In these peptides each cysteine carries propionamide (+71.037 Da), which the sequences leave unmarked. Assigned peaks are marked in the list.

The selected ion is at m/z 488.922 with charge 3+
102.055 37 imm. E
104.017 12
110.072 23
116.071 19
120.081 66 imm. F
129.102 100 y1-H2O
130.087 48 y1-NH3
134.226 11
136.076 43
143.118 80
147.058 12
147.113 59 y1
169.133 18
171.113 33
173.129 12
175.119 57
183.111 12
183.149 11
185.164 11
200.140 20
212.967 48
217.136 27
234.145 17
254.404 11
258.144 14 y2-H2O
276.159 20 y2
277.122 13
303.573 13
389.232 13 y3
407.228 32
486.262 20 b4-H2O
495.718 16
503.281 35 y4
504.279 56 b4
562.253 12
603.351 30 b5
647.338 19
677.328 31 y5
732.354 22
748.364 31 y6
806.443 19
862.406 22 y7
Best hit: KVFEVNACNLEK
Estimated confidence: 99%
Modifications: only the fixed ones | Matched intensity: 48% | Species: Bos taurus | Precursor neutral mass: 1463.744 Da | Order taken from the database: K1-E4

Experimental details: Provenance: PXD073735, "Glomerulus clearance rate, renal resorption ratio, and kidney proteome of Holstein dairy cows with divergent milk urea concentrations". Sampled organism(s): Bos taurus. Conditions of this sample: strain: German Holstein; material: kidney cortex and medulla; medium: total mixed ration, 15% crude protein. Enzymatic digestion was performed using trypsin. Mass spectrometer: Q Exactive HF.